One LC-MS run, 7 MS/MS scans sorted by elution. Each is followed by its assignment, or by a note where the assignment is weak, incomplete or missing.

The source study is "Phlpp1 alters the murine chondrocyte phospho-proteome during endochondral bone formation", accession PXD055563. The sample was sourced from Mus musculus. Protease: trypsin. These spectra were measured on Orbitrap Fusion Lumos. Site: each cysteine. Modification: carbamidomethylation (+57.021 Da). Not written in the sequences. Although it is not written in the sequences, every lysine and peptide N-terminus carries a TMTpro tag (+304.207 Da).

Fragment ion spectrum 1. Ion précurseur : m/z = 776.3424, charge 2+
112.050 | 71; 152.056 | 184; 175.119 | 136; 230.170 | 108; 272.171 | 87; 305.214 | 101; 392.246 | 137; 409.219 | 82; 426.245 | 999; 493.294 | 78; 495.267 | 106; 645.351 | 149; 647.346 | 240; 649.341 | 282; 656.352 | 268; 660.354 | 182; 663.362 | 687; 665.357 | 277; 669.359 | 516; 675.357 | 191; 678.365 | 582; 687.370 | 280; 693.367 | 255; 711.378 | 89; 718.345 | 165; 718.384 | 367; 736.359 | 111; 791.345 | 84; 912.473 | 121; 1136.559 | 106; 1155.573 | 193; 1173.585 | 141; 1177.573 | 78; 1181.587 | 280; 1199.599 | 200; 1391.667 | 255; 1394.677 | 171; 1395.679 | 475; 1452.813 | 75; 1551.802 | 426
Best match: STST[Phospho]PTS[Phospho]PGPR (likely, 75%); else STS[Phospho]TPTS[Phospho]PGPR (long shot, 25%)
Taxon: Mus musculus
Precursor neutral mass: 1550.670 Da
What each peak is under the best match:
y_1+	175.119
y_2+	272.171
y_4+	426.245
y_7+	791.345
b_1+	392.246
b_2+	493.294
y_4-NH3+	409.219
y_5-H3PO4+	495.267
y_7-H3PO4+	693.367
b_4-H3PO4+	663.362
cleaved tag	305.214

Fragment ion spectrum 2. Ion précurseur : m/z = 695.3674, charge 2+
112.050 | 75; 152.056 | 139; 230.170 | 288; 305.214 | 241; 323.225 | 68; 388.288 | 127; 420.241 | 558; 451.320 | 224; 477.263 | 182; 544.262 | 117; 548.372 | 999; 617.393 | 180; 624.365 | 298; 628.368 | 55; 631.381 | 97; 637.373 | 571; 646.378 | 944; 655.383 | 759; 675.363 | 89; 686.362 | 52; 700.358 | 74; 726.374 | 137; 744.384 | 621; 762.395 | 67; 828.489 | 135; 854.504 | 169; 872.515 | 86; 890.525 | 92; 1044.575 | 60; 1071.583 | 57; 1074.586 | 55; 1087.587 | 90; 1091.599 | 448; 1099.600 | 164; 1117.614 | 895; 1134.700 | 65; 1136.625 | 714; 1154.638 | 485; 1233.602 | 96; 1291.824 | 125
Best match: DGPTS[Phospho]PK (near certain, 99%)
Monoisotopic mass: 1388.7198 Da
Bond coverage: 5 of 6
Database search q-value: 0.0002
Taxon: Mus musculus
Precursor neutral mass: 1388.720 Da
What each peak is:
y_1+	451.320
y_2+	548.372
b_1+	420.241
b_2+	477.263
b_4+	675.363
y_3-H3PO4+	617.393
y_6-H3PO4+	872.515
b_5-H3PO4+	744.384
p-H3PO4++	646.378
p-H2O++	686.362
cleaved tag	305.214

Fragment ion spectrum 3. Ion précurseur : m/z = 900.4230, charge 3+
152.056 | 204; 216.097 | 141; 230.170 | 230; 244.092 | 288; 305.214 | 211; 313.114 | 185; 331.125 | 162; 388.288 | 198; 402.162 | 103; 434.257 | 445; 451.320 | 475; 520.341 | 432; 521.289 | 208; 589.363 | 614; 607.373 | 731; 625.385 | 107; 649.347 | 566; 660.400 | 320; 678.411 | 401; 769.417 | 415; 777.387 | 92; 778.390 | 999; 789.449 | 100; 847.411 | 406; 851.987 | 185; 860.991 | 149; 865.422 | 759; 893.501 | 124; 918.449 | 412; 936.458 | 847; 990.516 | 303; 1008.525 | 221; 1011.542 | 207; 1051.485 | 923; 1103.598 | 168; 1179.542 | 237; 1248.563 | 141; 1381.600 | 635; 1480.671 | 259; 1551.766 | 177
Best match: ESQESADQSDVIDSQASS[Phospho]K (near certain, 98%)
Monoisotopic mass: 2698.2468 Da
Bond coverage: 11 of 18
Taxon: Mus musculus
Precursor neutral mass: 2698.247 Da
What each peak is:
y_1+	451.320
b_1+	434.257
b_2+	521.289
b_3+	649.347
b_4+	778.390
b_5+	865.422
b_6+	936.458
b_7+	1051.485
b_8+	1179.542
b_10+	1381.600
b_11+	1480.671
y_2-H3PO4+	520.341
y_3-H3PO4+	607.373
y_4-H3PO4+	678.411
y_6-H3PO4+	893.501
y_7-H3PO4+	1008.525
b_5-H2O+	847.411
b_6-H2O+	918.449
b_9-H2O+	1248.563
int SQ	216.097
int DQ	244.092
int DQS-H2O	313.114
int DQS	331.125
int SADQ	402.162
cleaved tag	305.214

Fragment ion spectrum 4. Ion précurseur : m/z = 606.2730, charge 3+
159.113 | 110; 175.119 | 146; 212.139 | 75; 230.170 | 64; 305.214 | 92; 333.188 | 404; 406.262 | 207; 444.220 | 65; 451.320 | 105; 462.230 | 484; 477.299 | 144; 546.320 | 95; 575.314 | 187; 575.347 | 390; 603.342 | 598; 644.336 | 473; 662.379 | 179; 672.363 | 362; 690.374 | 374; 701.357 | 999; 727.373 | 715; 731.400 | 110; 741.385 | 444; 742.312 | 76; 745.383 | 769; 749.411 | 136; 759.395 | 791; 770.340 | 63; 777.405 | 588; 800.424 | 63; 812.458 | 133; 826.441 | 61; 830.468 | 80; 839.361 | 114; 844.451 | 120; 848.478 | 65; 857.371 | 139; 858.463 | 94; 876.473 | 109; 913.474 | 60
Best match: TAS[Phospho]GSSVTS[Phospho]LEGTR (very likely, 90%); else TASGS[Phospho]SVTS[Phospho]LEGTR (long shot, 5%)
Monoisotopic mass: 1815.7977 Da
Bond coverage: 7 of 13
Taxon: Mus musculus
Precursor neutral mass: 1815.797 Da
What each peak is under the best match:
y_1+	175.119
y_3+	333.188
y_4+	462.230
y_5+	575.314
y_6+	742.312
b_1+	406.262
b_2+	477.299
y_4-H2O+	444.220
y_6-H3PO4+	644.336
y_7-H3PO4+	745.383
y_8-H3PO4+	844.451
b_3-H3PO4+	546.320
b_4-H3PO4+	603.342
b_5-H3PO4+	690.374
b_5-H2O+	770.340
b_6-H3PO4+	777.405
b_6-H2O+	857.371
b_7-H3PO4+	876.473
cleaved tag	305.214

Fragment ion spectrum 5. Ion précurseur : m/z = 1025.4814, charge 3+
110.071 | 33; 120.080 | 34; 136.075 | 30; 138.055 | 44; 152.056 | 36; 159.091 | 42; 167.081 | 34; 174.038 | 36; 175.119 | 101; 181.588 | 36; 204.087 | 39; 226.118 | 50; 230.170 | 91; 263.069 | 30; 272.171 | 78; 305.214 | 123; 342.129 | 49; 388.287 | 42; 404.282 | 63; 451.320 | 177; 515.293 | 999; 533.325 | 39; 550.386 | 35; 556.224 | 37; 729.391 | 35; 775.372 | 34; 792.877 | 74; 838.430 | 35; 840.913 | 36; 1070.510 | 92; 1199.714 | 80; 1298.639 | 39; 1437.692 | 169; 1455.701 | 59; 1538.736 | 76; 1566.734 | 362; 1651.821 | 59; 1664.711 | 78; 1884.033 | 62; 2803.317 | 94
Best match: NSRVTFS[Phospho]EDDEIINPEDVDPSVGR (toss-up, 45%); else NSRVT[Phospho]FSEDDEIINPEDVDPSVGR (long shot, 25%); else NS[Phospho]RVTFSEDDEIINPEDVDPSVGR (long shot, 20%)
Taxon: Mus musculus
Precursor neutral mass: 3073.422 Da
What each peak is under the best match:
y_1+	175.119
y_5+	515.293
y_7+	729.391
y_10+	1070.510
b_11+	1664.711
b_10-H3PO4+	1437.692
b_11-H3PO4+	1566.734
int PED	342.129
int PEDVD	556.224
imm F	120.080
cleaved tag	305.214

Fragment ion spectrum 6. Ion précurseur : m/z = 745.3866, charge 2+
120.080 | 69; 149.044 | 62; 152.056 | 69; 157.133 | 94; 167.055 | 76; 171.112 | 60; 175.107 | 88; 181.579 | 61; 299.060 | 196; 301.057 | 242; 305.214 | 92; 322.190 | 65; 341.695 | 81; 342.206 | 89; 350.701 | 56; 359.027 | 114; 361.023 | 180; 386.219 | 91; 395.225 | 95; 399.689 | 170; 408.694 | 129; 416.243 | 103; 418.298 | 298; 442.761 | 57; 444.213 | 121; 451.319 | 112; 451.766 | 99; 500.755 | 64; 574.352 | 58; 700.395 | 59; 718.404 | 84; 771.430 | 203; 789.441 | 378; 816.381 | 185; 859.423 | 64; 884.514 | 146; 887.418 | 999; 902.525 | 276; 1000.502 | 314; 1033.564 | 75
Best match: ISS[Phospho]SGALMALGV (toss-up, 60%); else IS[Phospho]SSGALMALGV (long shot, 30%); else ISSS[Phospho]GALMALGV (long shot, 10%)
Taxon: Mus musculus
Precursor neutral mass: 1488.759 Da
What each peak is under the best match:
y_2+	175.107
b_1+	418.298
b_5+	816.381
b_6+	887.418
b_7+	1000.502
b_3-H3PO4+	574.352
b_5-H3PO4+	718.404
b_6-H3PO4+	789.441
b_7-H3PO4+	902.525
b_8-H3PO4+	1033.564
a_6+	859.423
int LG	171.112
cleaved tag	305.214

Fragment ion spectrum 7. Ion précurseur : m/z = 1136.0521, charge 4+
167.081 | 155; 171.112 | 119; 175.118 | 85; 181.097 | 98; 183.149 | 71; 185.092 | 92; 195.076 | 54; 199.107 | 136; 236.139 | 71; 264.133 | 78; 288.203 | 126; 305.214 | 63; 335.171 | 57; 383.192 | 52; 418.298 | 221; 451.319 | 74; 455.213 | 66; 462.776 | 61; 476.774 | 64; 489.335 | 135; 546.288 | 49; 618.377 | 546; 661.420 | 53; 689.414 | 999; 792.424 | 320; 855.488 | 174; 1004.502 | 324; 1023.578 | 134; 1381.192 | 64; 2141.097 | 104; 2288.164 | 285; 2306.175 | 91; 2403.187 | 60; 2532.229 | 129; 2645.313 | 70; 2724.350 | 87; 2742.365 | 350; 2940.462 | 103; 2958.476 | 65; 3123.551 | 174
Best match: LAEAPS[Phospho]PAPTPSPTPLEDFGLQTSASPGRLS[Phospho]PDFVEELR (toss-up, 55%); else LAEAPS[Phospho]PAPTPSPTPLEDFGLQTSAS[Phospho]PGRLSPDFVEELR (long shot, 20%); else LAEAPS[Phospho]PAPTPSPTPLEDFGLQTS[Phospho]ASPGRLSPDFVEELR (long shot, 5%)
Precursor neutral mass: 4540.179 Da
What each peak is under the best match:
y_1+	175.118
y_2+	288.203
y_4+	546.288
y_6+	792.424
y_8+	1004.502
b_1+	418.298
b_2+	489.335
b_3+	618.377
b_4+	689.414
y_20-H3PO4+	2141.097
y_21-H3PO4+	2288.164
y_22-H3PO4+	2403.187
y_23-H3PO4+	2532.229
y_24-H3PO4+	2645.313
y_25-H3PO4+	2742.365
y_27-H3PO4+	2940.462
b_6-H3PO4+	855.488
b_8-H3PO4+	1023.578
a_4+	661.420
int PS-H2O	167.081
int GL	171.112
int PT-H2O	181.097
int PS	185.092
int PT	199.107
int PTPS	383.192
int PLED	455.213
cleaved tag	305.214